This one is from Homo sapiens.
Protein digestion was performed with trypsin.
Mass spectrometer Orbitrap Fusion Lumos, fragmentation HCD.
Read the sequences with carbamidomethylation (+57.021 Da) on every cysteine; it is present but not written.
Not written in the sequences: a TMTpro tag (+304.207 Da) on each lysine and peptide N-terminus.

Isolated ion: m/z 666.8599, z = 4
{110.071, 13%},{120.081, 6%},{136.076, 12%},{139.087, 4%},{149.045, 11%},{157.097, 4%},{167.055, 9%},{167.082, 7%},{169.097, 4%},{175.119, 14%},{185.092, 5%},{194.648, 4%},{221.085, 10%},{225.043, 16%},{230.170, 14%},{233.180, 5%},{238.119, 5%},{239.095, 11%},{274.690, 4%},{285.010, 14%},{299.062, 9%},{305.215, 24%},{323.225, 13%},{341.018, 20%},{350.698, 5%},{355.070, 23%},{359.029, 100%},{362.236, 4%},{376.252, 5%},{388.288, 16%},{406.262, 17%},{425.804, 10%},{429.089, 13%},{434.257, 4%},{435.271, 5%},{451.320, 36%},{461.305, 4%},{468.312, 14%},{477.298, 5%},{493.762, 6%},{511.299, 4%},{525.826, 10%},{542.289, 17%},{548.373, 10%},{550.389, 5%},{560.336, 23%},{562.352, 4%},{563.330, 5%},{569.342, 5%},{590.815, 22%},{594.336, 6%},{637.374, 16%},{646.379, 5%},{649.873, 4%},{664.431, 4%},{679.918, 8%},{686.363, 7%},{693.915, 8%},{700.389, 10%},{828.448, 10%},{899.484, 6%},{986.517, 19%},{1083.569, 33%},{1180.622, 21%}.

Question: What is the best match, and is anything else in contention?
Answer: TPKDS[+79.9663]PGIPPSAGAHQLFR
Conf.: very strong, 99%

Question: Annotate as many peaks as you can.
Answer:
mz,ion
110.071,immonium H
120.081,immonium F
175.119,y1
305.215,tag ion
350.698,y5^2+
406.262,b1
435.271,y3
468.312,b3^2+
493.762,y9^2+
525.826,b4^2+
542.289,y10^2+
560.336,b5-98^2+
563.330,y4
590.815,y11^2+
637.374,b7-98^2+
686.363,b7^2+
693.915,b8-98^2+
700.389,y5
828.448,y7
899.484,y8
986.517,y9
1083.569,y10
1180.622,y11

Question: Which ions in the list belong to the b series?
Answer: b1, b3, b4 and b7.

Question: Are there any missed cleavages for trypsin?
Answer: 1, C-terminal to K3.